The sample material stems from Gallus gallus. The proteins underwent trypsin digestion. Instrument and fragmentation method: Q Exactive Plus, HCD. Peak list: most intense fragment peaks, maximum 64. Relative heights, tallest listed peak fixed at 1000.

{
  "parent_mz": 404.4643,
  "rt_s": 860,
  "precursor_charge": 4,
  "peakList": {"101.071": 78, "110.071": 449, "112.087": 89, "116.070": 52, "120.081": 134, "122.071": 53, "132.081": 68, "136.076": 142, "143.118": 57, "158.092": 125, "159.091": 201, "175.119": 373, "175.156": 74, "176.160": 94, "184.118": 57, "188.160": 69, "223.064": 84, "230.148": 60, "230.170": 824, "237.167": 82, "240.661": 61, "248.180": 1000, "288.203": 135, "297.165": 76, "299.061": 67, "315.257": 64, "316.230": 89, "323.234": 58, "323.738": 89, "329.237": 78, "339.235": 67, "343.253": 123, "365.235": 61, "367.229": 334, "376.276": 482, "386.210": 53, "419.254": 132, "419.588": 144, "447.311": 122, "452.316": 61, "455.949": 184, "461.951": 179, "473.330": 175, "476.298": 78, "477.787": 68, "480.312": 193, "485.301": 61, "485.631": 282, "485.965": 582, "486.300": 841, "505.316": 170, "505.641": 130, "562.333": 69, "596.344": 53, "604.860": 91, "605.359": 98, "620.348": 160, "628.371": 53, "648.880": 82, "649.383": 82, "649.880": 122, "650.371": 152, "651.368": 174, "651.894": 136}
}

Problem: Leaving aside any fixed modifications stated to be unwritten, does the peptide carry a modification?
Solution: Yes, specifically a TMT 6/10/11-plex tag on the N-terminus, oxidation on M4 and a TMT 6/10/11-plex tag on K9.

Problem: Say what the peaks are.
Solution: 376.276 (y1); 473.330 (y2); 237.167 (y2 2+); 367.229 (b1); 184.118 (b1 2+); 297.165 (b3 2+); 339.235 (a1); 110.071 (imm H); 159.091 (imm W); 230.170 (intact tag)

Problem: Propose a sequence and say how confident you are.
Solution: [TMT6plex]-HPEM[Oxidation]ESWPK[TMT6plex]
Confidence: high